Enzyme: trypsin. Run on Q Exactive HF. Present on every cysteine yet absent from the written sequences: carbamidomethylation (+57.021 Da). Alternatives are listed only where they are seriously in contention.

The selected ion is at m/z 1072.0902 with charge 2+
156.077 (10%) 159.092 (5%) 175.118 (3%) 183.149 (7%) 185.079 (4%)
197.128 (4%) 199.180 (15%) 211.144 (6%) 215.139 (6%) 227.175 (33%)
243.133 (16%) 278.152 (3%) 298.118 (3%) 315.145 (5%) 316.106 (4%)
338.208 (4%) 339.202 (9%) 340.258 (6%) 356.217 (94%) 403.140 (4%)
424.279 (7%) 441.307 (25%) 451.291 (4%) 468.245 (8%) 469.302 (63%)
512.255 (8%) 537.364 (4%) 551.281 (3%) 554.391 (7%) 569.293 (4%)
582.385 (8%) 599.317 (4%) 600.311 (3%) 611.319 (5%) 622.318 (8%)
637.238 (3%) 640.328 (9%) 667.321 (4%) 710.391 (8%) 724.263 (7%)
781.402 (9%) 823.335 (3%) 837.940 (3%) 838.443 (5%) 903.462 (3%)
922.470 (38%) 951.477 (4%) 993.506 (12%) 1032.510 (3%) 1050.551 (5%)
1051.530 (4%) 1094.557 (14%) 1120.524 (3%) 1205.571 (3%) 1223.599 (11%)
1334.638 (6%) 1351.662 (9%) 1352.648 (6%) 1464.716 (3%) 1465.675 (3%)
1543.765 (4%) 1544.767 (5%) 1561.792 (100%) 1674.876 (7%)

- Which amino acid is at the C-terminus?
  K, lysine.

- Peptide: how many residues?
  19 residues.

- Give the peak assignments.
  278.152 y2 | 512.255 y4 | 611.319 y5 | 710.391 y6 | 922.470 y8 | 993.506 y9 | 1094.557 y10 | 1223.599 y11 | 1351.662 y12 | 1561.792 y14 | 781.402 y14++ | 1674.876 y15 | 837.940 y15++ | 227.175 b2 | 356.217 b3 | 469.302 b4 | 582.385 b5 | 1334.638 y12-NH3 | 667.321 y12-H2O++ | 1544.767 y14-NH3 | 338.208 b3-H2O | 451.291 b4-H2O | 199.180 a2 | 441.307 a4 | 554.391 a5 | 183.149 internal IP-CO | 211.144 internal IP | 215.139 internal LE-CO | 243.133 internal LE | 339.202 internal PIQ | 468.245 internal PIQE | 569.293 internal PIQET | 640.328 internal PIQETA | 838.443 y15++ isotope

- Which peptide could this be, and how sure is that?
  LLEIIPIQETAPDVVSFMK
Reliability: 99%

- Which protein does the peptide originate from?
  Enoyl-CoA hydratase/3-hydroxyacyl-CoA dehydrogenase (BATR1942_14340, A0ABM5M0Z0), residues 170 to 188.